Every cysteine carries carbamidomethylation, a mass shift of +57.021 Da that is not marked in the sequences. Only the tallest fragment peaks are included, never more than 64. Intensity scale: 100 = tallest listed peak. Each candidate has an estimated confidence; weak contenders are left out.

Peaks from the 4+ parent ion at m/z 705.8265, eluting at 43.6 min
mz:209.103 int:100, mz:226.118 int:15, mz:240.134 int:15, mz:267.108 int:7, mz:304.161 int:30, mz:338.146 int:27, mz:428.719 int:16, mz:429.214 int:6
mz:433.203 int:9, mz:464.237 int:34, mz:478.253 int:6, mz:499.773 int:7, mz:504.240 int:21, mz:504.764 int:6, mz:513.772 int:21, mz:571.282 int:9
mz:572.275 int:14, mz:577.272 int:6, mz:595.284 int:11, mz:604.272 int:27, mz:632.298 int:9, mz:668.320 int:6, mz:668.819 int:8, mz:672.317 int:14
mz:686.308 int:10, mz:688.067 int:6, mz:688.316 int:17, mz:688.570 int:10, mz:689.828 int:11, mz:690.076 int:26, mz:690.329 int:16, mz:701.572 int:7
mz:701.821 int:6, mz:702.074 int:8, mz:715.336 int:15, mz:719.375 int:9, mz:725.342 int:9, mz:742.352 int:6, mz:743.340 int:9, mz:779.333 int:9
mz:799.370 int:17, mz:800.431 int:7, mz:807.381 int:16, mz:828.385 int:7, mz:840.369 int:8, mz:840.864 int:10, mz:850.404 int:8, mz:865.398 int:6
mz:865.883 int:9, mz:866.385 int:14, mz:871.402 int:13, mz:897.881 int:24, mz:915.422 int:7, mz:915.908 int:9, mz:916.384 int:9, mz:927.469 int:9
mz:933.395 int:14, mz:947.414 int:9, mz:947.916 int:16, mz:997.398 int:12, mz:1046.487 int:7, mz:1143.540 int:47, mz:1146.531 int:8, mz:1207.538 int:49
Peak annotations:
ion	m/z
y2 +ER	304.161
y3 +E	433.203
y4 +A	504.240
y5 +Q	632.298
y6 +M(+15.99)	779.333
y7 +W(+31.99)	997.398
y9 +PI	1207.538
y9 2+	604.272
y10 2+ +K	668.320
y11 2+ +N	725.342
y13 2+ +DD	840.369
y14 2+ +D	897.881
y15 2+ +V	947.414
y20 3+	828.385
y21 3+ +E	871.402
y22 4+ +H	688.067
b2 +AH	209.103
b3 +E	338.146
b5 +KE	595.284
b6 +F	742.352
b7 +G	799.370
b8 +K	927.469
b8 2+	464.237
b9 2+ +V	513.772
b10 2+ +D	571.282
b12 2+ +DD	686.308
b13 2+ +N	743.340
b14 2+ +K	807.381
y6-CH4SO	715.336
y8-CH4SO	1046.487
y9-CH4SO	1143.540
y9-CH4SO 2+	572.275
y14-CH4SO 2+	865.883
y15-CH4SO 2+	915.422
b5-H2O	577.272
b9-H2O 2+	504.764
p-CH4SO 4+	689.828
p-NH3 4+	701.572
int HE	267.108
int PIW(+31.99)	429.214
y10 2+ iso1	668.819
y22 4+ iso1	688.316
y22 4+ iso2	688.570
p-CH4SO 4+ iso1	690.076
p-CH4SO 4+ iso2	690.329
p-NH3 4+ iso1	701.821
p-NH3 4+ iso2	702.074
y13 2+ iso1	840.864
y14-CH4SO 2+ iso1	866.385
y15 2+ iso1	947.916
Suggested sequence: AHEKEFGKVDDDNKPIW(+31.99)M(+15.99)QAEER
How sure: 0.90
Error: -1.8 ppm
Cleavages seen: 18 of 22
Source protein: Kinesin light chain (P46825)

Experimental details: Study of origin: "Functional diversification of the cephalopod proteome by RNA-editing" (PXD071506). Species in the dataset: Homo sapiens and Doryteuthis pealeii. Proteolysis: trypsin. The peptide ions were fragmented by HCD; the mass spectrometer was Orbitrap Exploris 480.